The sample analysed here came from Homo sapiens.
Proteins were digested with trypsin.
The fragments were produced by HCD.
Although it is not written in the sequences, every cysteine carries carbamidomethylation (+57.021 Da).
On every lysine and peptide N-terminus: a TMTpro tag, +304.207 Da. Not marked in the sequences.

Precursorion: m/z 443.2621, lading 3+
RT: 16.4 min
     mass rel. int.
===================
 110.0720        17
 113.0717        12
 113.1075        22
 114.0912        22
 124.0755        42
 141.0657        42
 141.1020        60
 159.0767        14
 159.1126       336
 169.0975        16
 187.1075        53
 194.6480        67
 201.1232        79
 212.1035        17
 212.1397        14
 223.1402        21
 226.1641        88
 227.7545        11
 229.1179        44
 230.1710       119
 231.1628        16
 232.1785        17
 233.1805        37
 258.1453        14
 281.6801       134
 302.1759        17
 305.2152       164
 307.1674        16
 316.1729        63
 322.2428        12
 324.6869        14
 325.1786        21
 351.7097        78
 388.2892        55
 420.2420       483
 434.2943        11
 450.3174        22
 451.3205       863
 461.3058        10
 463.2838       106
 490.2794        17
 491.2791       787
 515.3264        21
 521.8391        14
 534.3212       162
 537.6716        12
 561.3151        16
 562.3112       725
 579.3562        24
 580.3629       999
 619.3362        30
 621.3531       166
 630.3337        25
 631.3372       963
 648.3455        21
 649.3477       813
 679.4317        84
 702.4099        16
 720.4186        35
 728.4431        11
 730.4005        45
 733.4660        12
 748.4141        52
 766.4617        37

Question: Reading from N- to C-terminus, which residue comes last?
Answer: Lysine (K)

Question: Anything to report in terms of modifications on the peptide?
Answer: No modifications to list.

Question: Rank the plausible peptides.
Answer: DAASVEK
Chance of being right: 0.99

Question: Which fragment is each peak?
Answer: int. AS-18 141.0657, int. AS 159.0767, int. SV-28 159.1126, int. SV-18 169.0975, int. SV 187.1075, int. VE-28 201.1232, y1(2+) 226.1641, int. VE 229.1179, int. ASV 258.1453, y2-18(2+) 281.6801, intact tag 305.2152, b1 420.2420, y1-17 434.2943, y1 451.3205, a2 463.2838, b2 491.2791, a3 534.3212, b3 562.3112, y2 580.3629, a4 621.3531, b4-18 631.3372, b4 649.3477, y3 679.4317, a5 720.4186, b5-18 730.4005, b5 748.4141, y4 766.4617

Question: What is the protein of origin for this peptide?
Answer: Heterogeneous nuclear ribonucleoprotein A/B (HNRNPAB, Q99729), residues 119 to 125.